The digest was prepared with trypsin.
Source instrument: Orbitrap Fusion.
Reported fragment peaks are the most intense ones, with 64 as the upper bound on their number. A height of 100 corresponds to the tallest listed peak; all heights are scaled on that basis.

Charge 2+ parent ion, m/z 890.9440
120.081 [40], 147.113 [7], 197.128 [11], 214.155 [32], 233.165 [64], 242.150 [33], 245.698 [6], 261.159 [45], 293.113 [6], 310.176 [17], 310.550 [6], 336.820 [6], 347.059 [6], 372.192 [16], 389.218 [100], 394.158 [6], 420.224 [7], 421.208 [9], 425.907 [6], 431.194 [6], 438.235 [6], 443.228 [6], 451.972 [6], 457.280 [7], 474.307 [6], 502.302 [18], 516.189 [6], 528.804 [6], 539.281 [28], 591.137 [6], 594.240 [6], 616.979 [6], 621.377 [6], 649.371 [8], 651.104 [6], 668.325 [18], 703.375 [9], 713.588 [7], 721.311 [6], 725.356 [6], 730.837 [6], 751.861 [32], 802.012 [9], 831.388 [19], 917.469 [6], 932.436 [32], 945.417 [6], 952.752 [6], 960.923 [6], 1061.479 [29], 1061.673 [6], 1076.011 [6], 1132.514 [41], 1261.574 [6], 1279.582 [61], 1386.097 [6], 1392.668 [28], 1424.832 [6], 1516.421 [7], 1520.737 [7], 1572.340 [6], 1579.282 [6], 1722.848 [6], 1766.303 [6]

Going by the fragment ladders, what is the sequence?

With m/z 890.9440 and charge 2+, the precursor has a neutral mass of 1779.873 Da.

y series, C-terminal residue first, counted from water plus a proton (19.018):
y1 147.113: +128.095 = K
y2 310.176: +163.063 = Y
y3 438.235: +128.059 = Q
y4 539.281: +101.046 = T
y5 668.325: +129.044 = E
y6 831.388: +163.063 = Y
y7 932.436: +101.048 = T
y8 1061.479: +129.043 = E
y9 1132.514: +71.035 = A
y10 1279.582: +147.068 = F
y11 1392.668: +113.086 = L/I
y12 1520.737: +128.069 = Q
Step from the last y ion to MH+: 260.14 = perhaps F + L/I (order unknown)

In the b series, reading runs from the N-terminus and begins at a proton (1.007):
b2 261.159: +260.152 = perhaps F + L/I (order unknown)
b3 389.218: +128.059 = Q
b4 502.302: +113.084 = L/I
b5 649.371: +147.069 = F

These steps get as far as <260.152>QLFAETYETQYK, leaving the gaps open. Leu and Ile weigh the same, so both are written L.

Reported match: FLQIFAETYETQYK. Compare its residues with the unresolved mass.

FL weighs 260.152, for the gap of 260.152.
Whole peptide: calculated 1779.872 Da, measured 1779.873.

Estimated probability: 99%
Annotation: 120.081 F immonium | 147.113 y1 | 214.155 internal LQ-CO | 233.165 a2 | 242.150 internal LQ | 261.159 b2 | 293.113 internal YE | 310.176 y2 | 372.192 b3-NH3 | 389.218 b3 | 394.158 internal ETY | 420.224 y3-H2O | 421.208 y3-NH3 | 438.235 y3 | 474.307 a4 | 502.302 b4 | 539.281 y4 | 621.377 a5 | 649.371 b5 | 668.325 y5 | 703.375 b6-NH3 | 751.861 y12-H2O^2 | 831.388 y6 | 932.436 y7 | 1061.479 y8 | 1132.514 y9 | 1261.574 y10-H2O | 1279.582 y10 | 1392.668 y11 | 1520.737 y12